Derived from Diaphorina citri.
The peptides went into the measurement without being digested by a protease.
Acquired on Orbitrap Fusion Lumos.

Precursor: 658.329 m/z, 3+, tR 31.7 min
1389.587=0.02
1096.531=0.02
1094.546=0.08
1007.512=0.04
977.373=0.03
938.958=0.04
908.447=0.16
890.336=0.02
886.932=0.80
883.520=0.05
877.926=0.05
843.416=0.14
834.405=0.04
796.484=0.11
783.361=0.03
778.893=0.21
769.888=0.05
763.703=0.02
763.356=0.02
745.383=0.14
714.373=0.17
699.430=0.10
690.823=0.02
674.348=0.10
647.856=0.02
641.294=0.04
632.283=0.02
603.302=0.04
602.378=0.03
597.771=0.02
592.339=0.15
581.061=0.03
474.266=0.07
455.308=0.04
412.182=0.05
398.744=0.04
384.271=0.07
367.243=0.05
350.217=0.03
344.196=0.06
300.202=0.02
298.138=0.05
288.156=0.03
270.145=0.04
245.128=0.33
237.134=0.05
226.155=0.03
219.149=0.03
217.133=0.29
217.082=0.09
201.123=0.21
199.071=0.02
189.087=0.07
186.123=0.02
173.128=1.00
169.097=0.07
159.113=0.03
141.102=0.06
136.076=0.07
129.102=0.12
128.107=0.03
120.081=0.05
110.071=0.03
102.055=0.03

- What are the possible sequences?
  1. SLSEEDEGSRSPPFAPRL-[Amidated] (very high)

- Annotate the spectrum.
  384.271: y3, 455.308: y4, 602.378: y5, 699.430: y6, 350.217: y6(2+), 796.484: y7, 398.744: y7(2+), 883.520: y8, 592.339: y11(2+), 714.373: y13(2+), 778.893: y14(2+), 843.416: y15(2+), 886.932: y16(2+), 201.123: b2, 288.156: b3, 367.243: y3-NH3, 647.856: y12-H2O(2+), 769.888: y14-H2O(2+), 834.405: y15-H2O(2+), 877.926: y16-H2O(2+), 270.145: b3-H2O, 173.128: a2, 141.102: int(AP-CO), 169.097: int(AP), 189.087: int(SE-CO), 199.071: int(SE-H2O), 217.082: int(SE), 217.133: int(PF-CO), 245.128: int(PF), 102.055: immonium E, 120.081: immonium F

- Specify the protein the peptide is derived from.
  PBAN-type neuropeptides-like (LOC103516120, A0A1S4EJX7), residues 146 to 163 (other genes whose proteins hold it: 1).